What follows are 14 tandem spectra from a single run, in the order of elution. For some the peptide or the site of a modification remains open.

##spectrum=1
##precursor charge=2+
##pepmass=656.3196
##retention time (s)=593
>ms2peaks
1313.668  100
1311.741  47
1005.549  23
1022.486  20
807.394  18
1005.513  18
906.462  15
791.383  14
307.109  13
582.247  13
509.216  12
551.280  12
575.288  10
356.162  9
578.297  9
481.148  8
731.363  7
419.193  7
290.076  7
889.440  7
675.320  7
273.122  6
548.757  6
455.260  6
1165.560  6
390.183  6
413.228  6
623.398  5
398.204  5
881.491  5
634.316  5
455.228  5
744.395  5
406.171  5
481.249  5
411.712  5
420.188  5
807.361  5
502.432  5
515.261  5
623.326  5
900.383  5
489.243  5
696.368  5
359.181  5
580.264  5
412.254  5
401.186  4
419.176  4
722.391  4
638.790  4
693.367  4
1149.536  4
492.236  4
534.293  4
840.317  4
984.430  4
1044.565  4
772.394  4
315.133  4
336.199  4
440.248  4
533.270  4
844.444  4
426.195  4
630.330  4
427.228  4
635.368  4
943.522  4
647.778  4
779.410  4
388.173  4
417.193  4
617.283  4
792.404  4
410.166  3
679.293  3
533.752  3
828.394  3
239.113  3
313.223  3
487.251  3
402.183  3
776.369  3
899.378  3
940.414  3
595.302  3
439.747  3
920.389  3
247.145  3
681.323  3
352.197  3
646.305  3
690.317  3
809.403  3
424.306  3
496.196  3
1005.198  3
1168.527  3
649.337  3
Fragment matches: 307.11 y2 +C[+57.0215]Q, 406.17 y3 +V, 690.32 y6 +GQV, 551.28 b5, 807.39 b8 +AGQ, 906.46 b9 +V, 1005.55 b10 +V, 1165.56 b11 +C[+57.0215], 290.08 y2-NH3, 533.27 b5-H2O, 889.44 b9-NH3
Potential peptides:
- KSTAYAGQVVC[+57.0215]Q: 0.99
Chemical formula: C55H90N16O19S; Precursor error: -3.2 ppm; Taxon: Akkermansia muciniphila

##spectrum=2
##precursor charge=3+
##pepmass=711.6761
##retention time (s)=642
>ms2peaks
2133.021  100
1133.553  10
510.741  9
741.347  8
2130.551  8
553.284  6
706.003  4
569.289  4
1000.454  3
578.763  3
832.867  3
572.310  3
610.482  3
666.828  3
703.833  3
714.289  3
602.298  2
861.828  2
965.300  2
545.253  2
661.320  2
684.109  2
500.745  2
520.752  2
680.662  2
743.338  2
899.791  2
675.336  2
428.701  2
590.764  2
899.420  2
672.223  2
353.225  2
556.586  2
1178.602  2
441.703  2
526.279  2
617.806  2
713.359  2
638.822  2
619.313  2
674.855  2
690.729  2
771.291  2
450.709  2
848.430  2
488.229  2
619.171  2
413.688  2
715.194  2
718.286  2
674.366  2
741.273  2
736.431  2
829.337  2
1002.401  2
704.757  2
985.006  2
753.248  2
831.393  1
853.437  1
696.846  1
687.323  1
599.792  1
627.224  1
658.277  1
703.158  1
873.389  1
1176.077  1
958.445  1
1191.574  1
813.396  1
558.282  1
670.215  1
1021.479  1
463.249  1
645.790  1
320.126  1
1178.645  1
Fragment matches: 741.35 y6, 899.42 y8 +SA, 1000.45 y9 +T, 500.75 y9(2+), 510.74 b8(2+), 1133.55 b9 +I, 617.81 b10(2+) +T, 661.32 b11(2+) +S, 696.85 b12(2+) +A, 441.70 y8-NH3(2+), 558.28 b9-H2O(2+), 706.00 p-NH3(3+), 2133.02 p
Potential peptides:
- KRGEETEW[+3.9949]ITSADDHNIK: 0.35

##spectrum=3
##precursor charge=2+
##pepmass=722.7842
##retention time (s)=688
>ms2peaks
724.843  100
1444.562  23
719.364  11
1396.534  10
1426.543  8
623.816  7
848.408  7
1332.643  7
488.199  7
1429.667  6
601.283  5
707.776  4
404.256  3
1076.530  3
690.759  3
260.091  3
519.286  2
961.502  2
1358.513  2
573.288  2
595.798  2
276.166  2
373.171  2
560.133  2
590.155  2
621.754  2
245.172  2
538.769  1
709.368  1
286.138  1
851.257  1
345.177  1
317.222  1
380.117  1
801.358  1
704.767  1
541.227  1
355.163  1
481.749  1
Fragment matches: 317.22 y3 +VAK, 621.75 y10(2+), 851.26 b7, 1444.56 p
Potential peptides:
- SDYMSENNYVAK plus an aluminium ion in place of three protons (+23.958 Da), site not determined: 0.40

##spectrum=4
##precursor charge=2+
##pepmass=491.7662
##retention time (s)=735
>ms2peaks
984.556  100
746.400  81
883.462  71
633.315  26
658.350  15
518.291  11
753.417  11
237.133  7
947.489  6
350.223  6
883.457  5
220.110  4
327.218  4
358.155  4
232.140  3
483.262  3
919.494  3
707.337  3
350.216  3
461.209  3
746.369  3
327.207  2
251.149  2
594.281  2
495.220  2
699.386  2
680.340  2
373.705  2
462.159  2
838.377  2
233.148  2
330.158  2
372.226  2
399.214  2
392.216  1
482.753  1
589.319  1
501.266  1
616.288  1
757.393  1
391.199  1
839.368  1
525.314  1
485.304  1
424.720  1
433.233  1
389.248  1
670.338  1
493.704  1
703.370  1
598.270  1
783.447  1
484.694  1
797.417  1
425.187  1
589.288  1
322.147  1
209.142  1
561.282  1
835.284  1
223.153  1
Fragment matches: 389.25 y3 +LTR, 518.29 y4 +E, 633.32 y5 +D, 746.40 y6 +L, 373.71 y6(2+), 883.46 y7 +H, 237.13 b2 +VH, 350.22 b3 +L, 594.28 b5 +DE, 372.23 y3-NH3, 501.27 y4-NH3, 616.29 y5-NH3, 209.14 a2, 223.15 internal-HL-CO, 251.15 internal-HL, 495.22 internal-HLDE
Potential peptides:
- VHLDELTR: 0.99
Chemical formula: C42H71N13O14; Precursor error: -6.6 ppm; Taxon: Akkermansia muciniphila

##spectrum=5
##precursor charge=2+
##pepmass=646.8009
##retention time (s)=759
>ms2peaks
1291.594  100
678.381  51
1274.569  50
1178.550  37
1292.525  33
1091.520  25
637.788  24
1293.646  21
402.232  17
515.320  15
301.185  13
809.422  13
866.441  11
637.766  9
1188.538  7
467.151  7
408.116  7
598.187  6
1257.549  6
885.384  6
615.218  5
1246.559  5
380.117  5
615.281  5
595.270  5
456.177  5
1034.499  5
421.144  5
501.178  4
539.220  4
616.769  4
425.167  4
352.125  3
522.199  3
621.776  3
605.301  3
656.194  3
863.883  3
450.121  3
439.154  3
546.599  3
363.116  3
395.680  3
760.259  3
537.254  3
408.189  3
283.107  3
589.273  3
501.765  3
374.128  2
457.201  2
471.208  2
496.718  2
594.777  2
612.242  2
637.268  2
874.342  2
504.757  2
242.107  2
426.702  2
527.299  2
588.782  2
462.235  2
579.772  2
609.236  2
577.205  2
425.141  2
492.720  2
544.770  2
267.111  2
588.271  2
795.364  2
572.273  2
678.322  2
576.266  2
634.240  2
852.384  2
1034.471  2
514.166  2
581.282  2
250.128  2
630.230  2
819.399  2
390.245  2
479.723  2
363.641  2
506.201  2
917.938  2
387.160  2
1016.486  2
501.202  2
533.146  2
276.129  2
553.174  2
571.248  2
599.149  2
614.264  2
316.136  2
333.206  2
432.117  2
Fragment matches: 301.19 y3 +GPK, 402.23 y4 +T, 515.32 y5 +I, 678.38 y6 +Y, 809.42 y7 +M, 866.44 y8 +G, 1034.50 y10 +N[-17.0265]A, 1091.52 y11 +G, 1178.55 y12 +S, 615.22 b7, 1016.49 y10-H2O, 537.25 y11-H2O(2+), 467.15 b6-NH3, 598.19 b7-NH3, 874.34 b9-NH3, 637.79 p-H2O(2+)
Potential peptides:
- NSGN[-17.0265]AGMYITGPK: 0.75

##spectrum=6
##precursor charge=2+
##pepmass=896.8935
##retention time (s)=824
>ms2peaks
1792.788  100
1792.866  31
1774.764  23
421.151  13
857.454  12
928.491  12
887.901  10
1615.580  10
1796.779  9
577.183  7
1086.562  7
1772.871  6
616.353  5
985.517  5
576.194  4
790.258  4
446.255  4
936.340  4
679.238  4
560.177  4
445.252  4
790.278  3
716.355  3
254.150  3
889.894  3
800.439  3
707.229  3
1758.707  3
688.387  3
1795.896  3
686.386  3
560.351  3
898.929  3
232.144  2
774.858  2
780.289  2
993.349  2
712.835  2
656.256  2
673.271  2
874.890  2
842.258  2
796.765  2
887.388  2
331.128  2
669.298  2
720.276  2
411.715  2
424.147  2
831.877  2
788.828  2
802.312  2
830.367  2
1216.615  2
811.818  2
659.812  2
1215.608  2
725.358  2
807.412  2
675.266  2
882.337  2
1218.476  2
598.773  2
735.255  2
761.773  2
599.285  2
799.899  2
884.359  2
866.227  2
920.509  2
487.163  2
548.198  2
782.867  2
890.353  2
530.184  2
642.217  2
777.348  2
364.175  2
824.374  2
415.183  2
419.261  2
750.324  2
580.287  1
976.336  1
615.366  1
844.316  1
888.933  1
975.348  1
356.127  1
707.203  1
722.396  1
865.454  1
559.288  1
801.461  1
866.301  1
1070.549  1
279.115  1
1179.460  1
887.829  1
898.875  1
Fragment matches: 232.14 y2 +GR, 445.25 y4 +NV, 615.37 y6 +GL, 686.39 y7 +A, 800.44 y8 +N, 857.45 y9 +G, 928.49 y10 +A, 985.52 y11 +G, 1086.56 y12 +T, 1215.61 y13 +E, 782.87 y16(2+) +GYE, 707.23 b6, 936.34 b9 +TGA, 993.35 b10 +G, 560.18 b5-H2O, 790.28 b7-H2O, 975.35 b10-H2O, 679.24 a6, 887.90 p-H2O(2+), 1792.79 p, 1216.62 y13 isotope
Potential peptides:
- MD[-18.0106]GYEETGAGNAGLNVGR: 0.65
- MDGYE[-18.0106]ETGAGNAGLNVGR: 0.25

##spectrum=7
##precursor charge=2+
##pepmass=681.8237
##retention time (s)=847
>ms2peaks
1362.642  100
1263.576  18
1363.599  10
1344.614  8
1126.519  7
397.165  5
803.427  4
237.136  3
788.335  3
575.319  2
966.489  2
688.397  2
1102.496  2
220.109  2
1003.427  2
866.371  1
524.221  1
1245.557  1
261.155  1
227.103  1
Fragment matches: 261.16 y2 +NK, 575.32 y5 +TNV, 688.40 y6 +I, 803.43 y7 +D, 966.49 y8 +Y, 1126.52 y9 +C[+57.0215], 1263.58 y10 +H, 237.14 b2 +VH, 397.17 b3 +C[+57.0215], 788.34 b6 +YDI, 1003.43 b8 +TN, 1102.50 b9 +V, 1245.56 y10-H2O, 1362.64 p
Potential peptides:
- VHC[+57.0215]YDITNVNK: 0.99
Chemical formula: C58H91N17O19S; Precursor error: -5.1 ppm; Taxon: Akkermansia muciniphila

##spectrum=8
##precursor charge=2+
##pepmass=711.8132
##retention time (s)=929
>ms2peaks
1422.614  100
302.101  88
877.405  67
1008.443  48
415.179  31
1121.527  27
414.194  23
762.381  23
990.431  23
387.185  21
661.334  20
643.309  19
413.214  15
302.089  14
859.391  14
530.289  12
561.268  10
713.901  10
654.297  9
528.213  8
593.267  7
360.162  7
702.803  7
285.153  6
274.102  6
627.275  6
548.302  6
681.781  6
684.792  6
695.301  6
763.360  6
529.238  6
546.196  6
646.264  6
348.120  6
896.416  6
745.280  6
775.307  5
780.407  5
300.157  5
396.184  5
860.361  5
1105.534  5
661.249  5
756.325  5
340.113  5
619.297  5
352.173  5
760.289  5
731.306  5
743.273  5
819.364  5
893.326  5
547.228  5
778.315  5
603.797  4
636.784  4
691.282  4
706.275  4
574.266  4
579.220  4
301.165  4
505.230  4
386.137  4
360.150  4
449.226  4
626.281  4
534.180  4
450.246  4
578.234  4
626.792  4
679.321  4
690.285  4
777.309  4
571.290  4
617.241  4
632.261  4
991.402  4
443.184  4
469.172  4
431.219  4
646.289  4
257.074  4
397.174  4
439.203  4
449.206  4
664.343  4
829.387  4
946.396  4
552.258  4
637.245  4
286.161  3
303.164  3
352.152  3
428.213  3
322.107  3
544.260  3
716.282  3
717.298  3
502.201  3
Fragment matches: 303.16 y3 +SS[-18.0106]K, 431.22 y5 +GA, 530.29 y6 +V, 661.33 y7 +M, 762.38 y8 +T, 877.41 y9 +D, 439.20 y9(2+), 1008.44 y10 +M, 1121.53 y11 +I, 561.27 y11(2+), 654.30 y13(2+) +GE, 302.10 b3 +DGE, 415.18 b4 +I, 661.25 b6 +MD, 893.33 b8 +TM, 285.15 y3-H2O, 413.21 y5-H2O, 414.19 y5-NH3, 643.31 y7-H2O, 859.39 y9-H2O, 990.43 y10-H2O, 991.40 y10-NH3, 552.26 y11-H2O(2+), 397.17 b4-H2O, 528.21 b5-H2O, 274.10 a3, 387.19 a4, 702.80 p-H2O(2+), 1422.61 p, 348.12 internal-MDT
Potential peptides:
- DGEIMDTMVGASS[-18.0106]K: 0.45
- DGEIMDTMVGAS[-18.0106]SK: 0.45
Taxon: Akkermansia muciniphila

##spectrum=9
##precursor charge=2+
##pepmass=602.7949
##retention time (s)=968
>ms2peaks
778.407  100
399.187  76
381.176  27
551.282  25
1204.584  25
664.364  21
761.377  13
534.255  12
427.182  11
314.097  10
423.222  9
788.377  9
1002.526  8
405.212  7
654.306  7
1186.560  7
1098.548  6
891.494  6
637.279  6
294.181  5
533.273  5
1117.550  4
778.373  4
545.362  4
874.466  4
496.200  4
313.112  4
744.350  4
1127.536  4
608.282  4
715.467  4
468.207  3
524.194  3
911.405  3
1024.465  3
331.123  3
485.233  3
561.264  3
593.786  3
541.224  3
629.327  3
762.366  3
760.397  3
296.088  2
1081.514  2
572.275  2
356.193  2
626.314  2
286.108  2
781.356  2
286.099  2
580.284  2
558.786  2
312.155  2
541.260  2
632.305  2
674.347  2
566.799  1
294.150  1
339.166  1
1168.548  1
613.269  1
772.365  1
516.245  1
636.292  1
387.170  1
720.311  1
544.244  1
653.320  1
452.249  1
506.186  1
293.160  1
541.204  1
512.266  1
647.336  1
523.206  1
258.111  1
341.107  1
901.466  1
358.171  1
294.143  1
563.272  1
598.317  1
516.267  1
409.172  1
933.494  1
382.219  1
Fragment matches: 294.18 y2 +FK, 423.22 y3 +E, 551.28 y4 +Q, 664.36 y5 +L, 778.41 y6 +N, 891.49 y7 +I, 1117.55 y9 +N[-17.0265]E, 314.10 b3 +SN[-17.0265]E, 427.18 b4 +I, 541.22 b5 +N, 654.31 b6 +L, 911.41 b8 +QE, 405.21 y3-H2O, 533.27 y4-H2O, 534.26 y4-NH3, 647.34 y5-NH3, 760.40 y6-H2O, 761.38 y6-NH3, 874.47 y7-NH3, 1002.53 y8-H2O, 296.09 b3-H2O, 409.17 b4-H2O, 524.19 b5-NH3, 636.29 b6-H2O, 637.28 b6-NH3, 286.10 a3, 399.19 a4, 626.31 a6, 593.79 p-H2O(2+), 1204.58 p, 356.19 internal-NLQ, 485.23 internal-NLQE
Potential peptides:
- SN[-17.0265]EINLQEFK: 0.75

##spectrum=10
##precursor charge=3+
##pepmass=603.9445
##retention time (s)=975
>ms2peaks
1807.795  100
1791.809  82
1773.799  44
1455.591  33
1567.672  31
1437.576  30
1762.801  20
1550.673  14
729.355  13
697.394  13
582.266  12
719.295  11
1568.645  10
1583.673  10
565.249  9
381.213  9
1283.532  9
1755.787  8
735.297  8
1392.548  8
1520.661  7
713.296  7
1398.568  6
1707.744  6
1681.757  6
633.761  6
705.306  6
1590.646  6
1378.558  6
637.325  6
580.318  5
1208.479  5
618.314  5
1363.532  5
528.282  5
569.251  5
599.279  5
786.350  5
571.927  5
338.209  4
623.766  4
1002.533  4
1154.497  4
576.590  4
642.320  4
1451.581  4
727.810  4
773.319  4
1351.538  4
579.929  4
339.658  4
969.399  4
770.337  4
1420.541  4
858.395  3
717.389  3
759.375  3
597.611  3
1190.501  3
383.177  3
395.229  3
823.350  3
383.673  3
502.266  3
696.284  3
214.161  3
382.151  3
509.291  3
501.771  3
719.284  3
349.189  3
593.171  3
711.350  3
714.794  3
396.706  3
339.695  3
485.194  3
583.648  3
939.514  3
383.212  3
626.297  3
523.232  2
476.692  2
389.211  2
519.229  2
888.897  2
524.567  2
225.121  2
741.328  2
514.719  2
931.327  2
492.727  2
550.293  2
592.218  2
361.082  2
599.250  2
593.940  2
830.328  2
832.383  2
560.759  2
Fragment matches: none
Potential peptides: no peptide assigned

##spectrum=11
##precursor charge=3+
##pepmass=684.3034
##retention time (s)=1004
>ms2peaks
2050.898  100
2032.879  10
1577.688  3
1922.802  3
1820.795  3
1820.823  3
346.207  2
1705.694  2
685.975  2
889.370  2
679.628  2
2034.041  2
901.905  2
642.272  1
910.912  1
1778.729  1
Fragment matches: 346.21 y3 +AQK, 1577.69 y14, 1820.82 y16 +DK, 910.91 y16(2+), 1705.69 b15, 901.91 y16-H2O(2+), 2050.90 p
Potential peptides:
- TEDKDGYNAIQVAFDAQK with a calcium ion in place of two protons (+37.947 Da) (unlocalised): 0.40

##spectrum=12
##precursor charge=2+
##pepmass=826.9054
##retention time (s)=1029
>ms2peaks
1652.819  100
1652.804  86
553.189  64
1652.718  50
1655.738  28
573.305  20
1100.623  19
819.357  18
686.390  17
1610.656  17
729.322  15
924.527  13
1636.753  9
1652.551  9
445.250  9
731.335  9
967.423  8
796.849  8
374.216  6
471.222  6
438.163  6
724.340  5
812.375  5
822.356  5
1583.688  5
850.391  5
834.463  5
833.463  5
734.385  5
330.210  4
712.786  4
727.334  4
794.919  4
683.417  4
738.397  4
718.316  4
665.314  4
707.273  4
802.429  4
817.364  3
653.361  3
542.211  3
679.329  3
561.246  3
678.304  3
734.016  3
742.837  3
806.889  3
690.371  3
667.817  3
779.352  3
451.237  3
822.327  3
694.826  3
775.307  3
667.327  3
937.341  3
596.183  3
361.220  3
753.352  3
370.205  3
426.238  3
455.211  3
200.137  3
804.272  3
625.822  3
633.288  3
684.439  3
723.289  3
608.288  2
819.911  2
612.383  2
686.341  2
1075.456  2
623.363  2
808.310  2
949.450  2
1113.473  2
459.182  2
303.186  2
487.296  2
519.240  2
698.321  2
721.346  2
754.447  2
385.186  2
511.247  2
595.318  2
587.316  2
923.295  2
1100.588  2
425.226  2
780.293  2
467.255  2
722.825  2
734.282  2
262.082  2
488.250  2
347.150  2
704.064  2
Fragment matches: 374.22 y3 +AQR, 445.25 y4 +A, 573.31 y5 +Q, 686.39 y6 +L, 833.46 y7 +F, 1100.62 y10 +PGL, 727.33 y13(2+) +SC[+47.9847]D, 200.14 b2 +KA, 438.16 b4 +SC[+47.9847], 553.19 b5 +D, 707.27 b7 +PG, 967.42 b9 +LF, 731.34 b14-NH3(2+), 1652.80 p, 834.46 y7 isotope
Potential peptides:
- KASC[+47.9847]DPGLFLQAAQR: 0.85
Chemical formula: C69H113N21O24S; Precursor error: -1.5 ppm; Taxon: Akkermansia muciniphila

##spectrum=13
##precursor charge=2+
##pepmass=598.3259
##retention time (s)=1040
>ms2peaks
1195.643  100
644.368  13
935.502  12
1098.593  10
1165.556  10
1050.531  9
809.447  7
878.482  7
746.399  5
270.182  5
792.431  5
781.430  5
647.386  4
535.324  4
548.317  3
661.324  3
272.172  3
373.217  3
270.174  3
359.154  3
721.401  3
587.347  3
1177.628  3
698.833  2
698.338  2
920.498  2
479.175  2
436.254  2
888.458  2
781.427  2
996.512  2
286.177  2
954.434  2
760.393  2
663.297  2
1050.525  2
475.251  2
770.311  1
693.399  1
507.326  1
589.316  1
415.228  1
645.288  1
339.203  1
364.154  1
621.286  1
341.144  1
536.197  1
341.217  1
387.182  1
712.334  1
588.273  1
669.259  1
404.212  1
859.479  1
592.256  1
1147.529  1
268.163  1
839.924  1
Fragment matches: 404.21 y3 +QEK, 475.25 y4 +A, 661.32 y5 +W, 760.39 y6 +V, 888.46 y7 +Q, 1098.59 y9 +PL, 436.25 b4, 535.32 b5 +V, 721.40 b6 +W, 792.43 b7 +A, 920.50 b8 +Q, 387.18 y3-NH3, 507.33 a5, 589.32 p-H2O(2+), 1195.64 p
Potential peptides:
- PPLQVWAQEK: 0.90
Chemical formula: C56H86N14O15; Precursor error: -2.1 ppm; Taxon: Akkermansia muciniphila

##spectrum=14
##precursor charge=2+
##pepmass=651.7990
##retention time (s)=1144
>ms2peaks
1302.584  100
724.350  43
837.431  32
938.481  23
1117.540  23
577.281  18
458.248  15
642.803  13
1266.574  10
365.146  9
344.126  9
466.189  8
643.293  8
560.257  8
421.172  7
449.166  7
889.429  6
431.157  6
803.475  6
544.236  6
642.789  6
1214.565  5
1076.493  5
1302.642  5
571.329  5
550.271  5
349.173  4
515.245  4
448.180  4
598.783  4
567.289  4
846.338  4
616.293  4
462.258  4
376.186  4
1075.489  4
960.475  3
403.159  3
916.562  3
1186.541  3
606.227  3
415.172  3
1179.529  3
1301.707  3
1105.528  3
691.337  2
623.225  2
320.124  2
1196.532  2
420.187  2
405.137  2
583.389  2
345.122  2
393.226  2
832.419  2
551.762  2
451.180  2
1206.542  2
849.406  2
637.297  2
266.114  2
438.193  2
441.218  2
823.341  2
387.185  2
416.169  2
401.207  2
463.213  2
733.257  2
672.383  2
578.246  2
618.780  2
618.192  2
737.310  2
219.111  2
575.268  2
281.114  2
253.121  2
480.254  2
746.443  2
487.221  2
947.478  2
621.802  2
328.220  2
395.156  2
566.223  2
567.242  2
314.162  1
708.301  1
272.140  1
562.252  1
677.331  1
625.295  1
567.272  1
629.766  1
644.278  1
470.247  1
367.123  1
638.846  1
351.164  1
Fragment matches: 393.23 y3 +AFR, 480.25 y4 +S, 567.29 y5 +S, 515.25 y9(2+), 623.23 b6, 823.34 b8 +IS, 642.79 p-H2O(2+), 643.29 p-NH3(2+), 1302.58 p
Potential peptides:
- DASPDLISSAFR with an aluminium ion in place of three protons (+23.958 Da) (unlocalised): 0.30

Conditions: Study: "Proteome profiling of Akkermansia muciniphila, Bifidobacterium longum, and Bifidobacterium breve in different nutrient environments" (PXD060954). Sample origin: Akkermansia muciniphila ATCC BAA-835. Cell pellets lysed in 8 M urea, reduced, FASP alkylation and trypsin digestion, C18 ZipTip desalting; nanoElute C18 (25 cm Aurora) separation on a timsTOF Pro in positive DDA-PASEF mode; spectral counting (NSAF) quantification. The sample: strain: ATCC BAA-835; treatment: monoculture; medium: BHI base medium; material: cell pellet; time: 24 h. The peptides come from proteins digested with trypsin. The mass spectrometer was timsTOF Pro.